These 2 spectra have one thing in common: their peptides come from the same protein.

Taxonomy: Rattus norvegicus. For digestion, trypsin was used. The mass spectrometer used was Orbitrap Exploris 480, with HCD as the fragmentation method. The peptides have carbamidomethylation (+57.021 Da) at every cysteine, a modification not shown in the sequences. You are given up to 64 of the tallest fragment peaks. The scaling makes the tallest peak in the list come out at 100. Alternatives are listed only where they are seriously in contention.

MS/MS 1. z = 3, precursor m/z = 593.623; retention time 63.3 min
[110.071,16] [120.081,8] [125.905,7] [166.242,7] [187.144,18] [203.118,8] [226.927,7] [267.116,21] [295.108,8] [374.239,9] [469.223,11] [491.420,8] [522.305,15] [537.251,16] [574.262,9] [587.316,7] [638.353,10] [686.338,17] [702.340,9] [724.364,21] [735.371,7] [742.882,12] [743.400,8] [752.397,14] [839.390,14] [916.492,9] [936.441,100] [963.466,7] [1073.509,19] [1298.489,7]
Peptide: M[Oxidation]FLGIQHPDSDISFR (confident, 99%)
Ion assignments: 522.305 (y4) | 724.364 (y6 +SD) | 839.390 (y7 +D) | 936.441 (y8 +P) | 1073.509 (y9 +H) | 537.251 (y9^2+) | 686.338 (y12^2+ +GIQ) | 742.882 (y13^2+ +L) | 295.108 (b2 +M[Oxidation]F) | 267.116 (a2) | 110.071 (immonium H) | 120.081 (immonium F)

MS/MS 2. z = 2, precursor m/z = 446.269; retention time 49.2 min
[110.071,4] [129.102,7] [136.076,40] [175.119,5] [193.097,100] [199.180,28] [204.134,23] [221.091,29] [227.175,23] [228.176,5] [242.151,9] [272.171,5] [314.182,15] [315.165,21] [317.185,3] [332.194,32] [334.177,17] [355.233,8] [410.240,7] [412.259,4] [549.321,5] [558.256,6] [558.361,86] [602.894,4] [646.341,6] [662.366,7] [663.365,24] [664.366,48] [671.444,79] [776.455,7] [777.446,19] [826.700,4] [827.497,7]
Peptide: GYLLLQGK (probable, 90%)
Ion assignments: 204.134 (y2 +GK) | 332.194 (y3 +Q) | 558.361 (y5 +LL) | 671.444 (y6 +L) | 221.091 (b2 +GY) | 334.177 (b3 +L) | 129.102 (y1-18) | 314.182 (y3-18) | 315.165 (y3-17) | 193.097 (a2) | 199.180 (LL-28 internal) | 227.175 (LL internal) | 242.151 (LQ internal) | 355.233 (LLQ internal) | 136.076 (immonium Y) | 228.176 (LL internal isotope)

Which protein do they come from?
25-hydroxycholesterol 7-alpha-hydroxylase (Cyp7b1, Q63688).

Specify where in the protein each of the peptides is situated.
GYLLLQGK (46-53), MFLGIQHPDSDISFR (392-406).

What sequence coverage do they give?
6% coverage, from 23 of 414 residues.